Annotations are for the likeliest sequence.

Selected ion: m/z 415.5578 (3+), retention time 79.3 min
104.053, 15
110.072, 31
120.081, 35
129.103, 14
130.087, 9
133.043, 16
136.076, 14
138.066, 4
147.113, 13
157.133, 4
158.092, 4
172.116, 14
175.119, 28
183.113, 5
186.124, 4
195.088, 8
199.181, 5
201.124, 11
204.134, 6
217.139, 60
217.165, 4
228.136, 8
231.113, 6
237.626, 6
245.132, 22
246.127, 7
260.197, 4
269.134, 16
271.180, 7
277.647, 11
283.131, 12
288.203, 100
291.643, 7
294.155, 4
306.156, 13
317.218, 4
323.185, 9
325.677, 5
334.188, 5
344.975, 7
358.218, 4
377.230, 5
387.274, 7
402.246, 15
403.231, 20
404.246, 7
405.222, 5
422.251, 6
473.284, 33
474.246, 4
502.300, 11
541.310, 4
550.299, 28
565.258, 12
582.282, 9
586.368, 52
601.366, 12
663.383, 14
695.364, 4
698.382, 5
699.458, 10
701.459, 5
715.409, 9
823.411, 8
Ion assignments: {"imm. H": 110.072, "imm. F": 120.081, "imm. C(cam)": 133.043, "y1-NH3": 158.092, "y1": 175.119, "b2": 186.124, "int(GH)": 195.088, "y2-NH3": 271.180, "b5-NH3++": 283.131, "y2": 288.203, "b5++": 291.643, "int(GHV)": 294.155, "b3-NH3": 306.156, "b3": 323.185, "y3": 403.231, "b4-NH3": 405.222, "b4": 422.251, "y4": 550.299, "b5-NH3": 565.258, "b5": 582.282, "y5": 663.383, "b6": 695.364, "y6": 823.411}
Candidate peptides:
1) KGHVC(cam)IFDIR - very high
PTMs: carbamidomethylation on C5 | Formula: C55H89N17O14S | Calculated monoisotopic mass: 1243.6496 Da | Precursor mass error: +1.6 ppm | Bonds covered: 8 of 9 | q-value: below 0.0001 | Protein: DmX-like protein 2 (DMXL2, Q8TDJ6)
Likely also present: LNVDVIR (2+, m/z 414.75): b2 228.136, y3 387.274, y4 502.300, y5 601.366, y6 715.409

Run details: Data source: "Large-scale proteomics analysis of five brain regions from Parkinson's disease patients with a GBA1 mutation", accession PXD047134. The sample comes from Homo sapiens. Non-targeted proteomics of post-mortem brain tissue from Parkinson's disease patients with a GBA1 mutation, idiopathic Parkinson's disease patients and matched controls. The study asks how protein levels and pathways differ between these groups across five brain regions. Conditions of this sample: material: brain tissue; clinical group: idiopathic Parkinson's disease. Enzyme: trypsin. Instrument: Q Exactive HF, HCD.